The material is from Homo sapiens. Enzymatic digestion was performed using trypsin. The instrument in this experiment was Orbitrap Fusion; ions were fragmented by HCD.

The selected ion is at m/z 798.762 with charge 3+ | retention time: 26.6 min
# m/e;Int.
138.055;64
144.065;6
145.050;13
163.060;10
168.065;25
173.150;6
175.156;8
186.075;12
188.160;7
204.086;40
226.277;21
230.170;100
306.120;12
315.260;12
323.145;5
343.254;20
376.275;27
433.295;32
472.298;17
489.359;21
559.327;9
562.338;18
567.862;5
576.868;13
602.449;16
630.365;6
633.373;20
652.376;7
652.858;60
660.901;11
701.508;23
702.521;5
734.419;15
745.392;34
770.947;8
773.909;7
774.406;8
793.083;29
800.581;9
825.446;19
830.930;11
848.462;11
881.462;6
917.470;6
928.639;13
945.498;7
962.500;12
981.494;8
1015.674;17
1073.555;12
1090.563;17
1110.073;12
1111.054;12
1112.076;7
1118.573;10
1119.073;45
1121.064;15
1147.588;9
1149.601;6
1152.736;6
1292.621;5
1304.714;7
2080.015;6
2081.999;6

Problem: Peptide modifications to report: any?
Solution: Yes. Modification entry: a TMT 6/10/11-plex tag on the N-terminus, a TMT 6/10/11-plex tag on K6 and a TMT 6/10/11-plex tag on K16.

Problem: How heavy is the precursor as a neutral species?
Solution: The expression (m/z − 1.00728) × 3 evaluates to 2393.264 Da.

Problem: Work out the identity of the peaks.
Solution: y1 +K[TMT6plex] at 376.275, y2 +G at 433.295, y3 +E at 562.338, y4 +A at 633.373, y5 +T at 734.419, y6 +N at 848.462, y7 +N at 962.500, y8 +Q at 1090.563, y10 +SD at 1292.621, y11 2+ +K[TMT6plex] at 825.446, b1 +[TMT6plex]-L at 343.254, b2 +E at 472.298, b3 +S at 559.327, b4 +A at 630.365, b5 +D at 745.392, b8 +K[TMT6plex]SD at 1304.714, b8 2+ at 652.858, b10 2+ +QN at 773.909, b11 2+ +N at 830.930, b12 2+ +T at 881.462, b14 2+ +AE at 981.494, y8-NH3 at 1073.555, a1 at 315.260, precursor-NH3 3+ at 793.083, tag ion at 230.170, b10 2+ iso1 at 774.406

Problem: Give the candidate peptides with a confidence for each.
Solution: [TMT6plex]-LESADK[TMT6plex]SDQNNTAEGK[TMT6plex]
Confidence in the match: confident, 99%
Lower-ranked matches: none found

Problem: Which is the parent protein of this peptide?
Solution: THUMP domain-containing protein 1 (THUMPD1, Q9NXG2), residues 289 to 304.

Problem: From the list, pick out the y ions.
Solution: y1, y2, y3, y4, y5, y6, y7, y8, y10 and y11.